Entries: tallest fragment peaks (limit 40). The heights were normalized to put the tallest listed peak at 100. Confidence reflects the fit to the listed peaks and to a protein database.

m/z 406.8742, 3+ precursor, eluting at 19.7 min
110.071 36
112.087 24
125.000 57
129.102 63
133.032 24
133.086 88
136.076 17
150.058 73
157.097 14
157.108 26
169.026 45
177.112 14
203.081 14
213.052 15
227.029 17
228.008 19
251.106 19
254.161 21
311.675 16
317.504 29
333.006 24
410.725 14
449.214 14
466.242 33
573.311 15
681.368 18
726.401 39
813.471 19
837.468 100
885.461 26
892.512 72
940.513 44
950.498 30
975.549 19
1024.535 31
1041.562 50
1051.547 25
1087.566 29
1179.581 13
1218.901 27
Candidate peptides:
* RPPDRSKMTM (0.99)
Elemental formula: C49H87N17O15S2
Theoretical neutral mass: 1217.6009 Da
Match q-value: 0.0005
Observed mass: 1217.601 Da
Order not shown by the fragments: R1-P2, P3-D4, S6-K7
Labelled peaks:
110.071 36 ?
112.087 24 imm R-NH3
125.000 57 ?
129.102 63 ?
133.032 24 ?
133.086 88 ?
136.076 17 ?
150.058 73 y1+
157.097 14 ?
157.108 26 ?
169.026 45 ?
177.112 14 ?
203.081 14 ?
213.052 15 ?
227.029 17 ?
228.008 19 ?
251.106 19 y2+
254.161 21 b2+
311.675 16 b5++
317.504 29 ?
333.006 24 ?
410.725 14 b7-NH3++
449.214 14 b4-NH3+
466.242 33 b4+
573.311 15 ?
681.368 18 PPDRSK internal
726.401 39 ?
813.471 19 ?
837.468 100 b7+
885.461 26 ?
892.512 72 ?
940.513 44 ?
950.498 30 b8-H2O+
975.549 19 ?
1024.535 31 ?
1041.562 50 ?
1051.547 25 b9-H2O+
1087.566 29 ?
1179.581 13 ?
1218.901 27 ?

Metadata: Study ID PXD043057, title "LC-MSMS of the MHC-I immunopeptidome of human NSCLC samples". The sample originates from Homo sapiens. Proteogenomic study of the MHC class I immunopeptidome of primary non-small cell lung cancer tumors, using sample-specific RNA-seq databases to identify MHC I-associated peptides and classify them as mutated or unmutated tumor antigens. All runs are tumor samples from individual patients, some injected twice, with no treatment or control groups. Experimental condition: material: lung tumor tissue; clinical group: non-small cell lung carcinoma; extract: MHC class I immunoprecipitation (W6/32), eluted peptides. Protease treatment was omitted before the peptides were measured. Acquisition was done on orbitrap.